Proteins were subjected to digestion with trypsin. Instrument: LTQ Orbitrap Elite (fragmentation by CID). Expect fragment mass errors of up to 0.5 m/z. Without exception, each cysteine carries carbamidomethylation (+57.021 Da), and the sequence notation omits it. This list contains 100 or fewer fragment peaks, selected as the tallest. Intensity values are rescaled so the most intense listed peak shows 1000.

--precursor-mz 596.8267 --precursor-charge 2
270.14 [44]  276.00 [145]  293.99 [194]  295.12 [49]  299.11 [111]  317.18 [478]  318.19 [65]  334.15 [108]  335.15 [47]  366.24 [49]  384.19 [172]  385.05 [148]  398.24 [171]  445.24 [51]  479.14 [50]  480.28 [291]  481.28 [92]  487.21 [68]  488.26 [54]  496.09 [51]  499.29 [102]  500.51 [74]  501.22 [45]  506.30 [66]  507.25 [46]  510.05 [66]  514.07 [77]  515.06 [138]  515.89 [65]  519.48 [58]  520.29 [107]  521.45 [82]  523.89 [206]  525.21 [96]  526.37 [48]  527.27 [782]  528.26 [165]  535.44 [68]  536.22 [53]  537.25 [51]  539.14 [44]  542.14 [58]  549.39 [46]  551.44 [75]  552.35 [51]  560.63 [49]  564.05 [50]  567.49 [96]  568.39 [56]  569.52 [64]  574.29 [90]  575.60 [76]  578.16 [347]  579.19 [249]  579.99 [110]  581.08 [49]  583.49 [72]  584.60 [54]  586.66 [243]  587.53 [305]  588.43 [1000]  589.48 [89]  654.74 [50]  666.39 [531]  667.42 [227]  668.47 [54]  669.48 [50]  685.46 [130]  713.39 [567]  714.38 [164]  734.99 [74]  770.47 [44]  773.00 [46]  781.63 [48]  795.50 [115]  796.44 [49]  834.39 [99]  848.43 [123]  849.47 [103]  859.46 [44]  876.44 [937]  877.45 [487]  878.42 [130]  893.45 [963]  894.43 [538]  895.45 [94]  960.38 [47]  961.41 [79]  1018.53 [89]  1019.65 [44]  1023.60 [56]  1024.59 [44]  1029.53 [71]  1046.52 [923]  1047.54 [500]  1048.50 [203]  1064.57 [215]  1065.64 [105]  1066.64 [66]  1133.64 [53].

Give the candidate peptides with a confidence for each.
RLQEWYK[+42.0106]K
Confidence: very high

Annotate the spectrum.
876.44 is b_6, 1046.52 is b_7, 527.27 is b_4, 713.39 is b_5, 666.39 is y_4, 1047.54 is b_7 M+1, 877.45 is b_6 M+1, 317.18 is y_2, 587.53 is precursor-H2O++, 480.28 is y_3, 667.42 is y_4 M+1, 523.89 is b_7++, 398.24 is b_3, 528.26 is b_4 M+1, 714.38 is b_5 M+1, 848.43 is a_6, 795.50 is y_5, 299.11 is y_2-H2O, 499.29 is a_4, 481.28 is y_3 M+1, 1018.53 is y_7-H2O or a_7, 1029.53 is b_7-NH3, 796.44 is y_5 M+1, 859.46 is b_6-NH3, 270.14 is b_2

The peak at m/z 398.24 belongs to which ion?
It is b_3 at m/z 398.24: the first 3 residues (RLQ), charge 1+.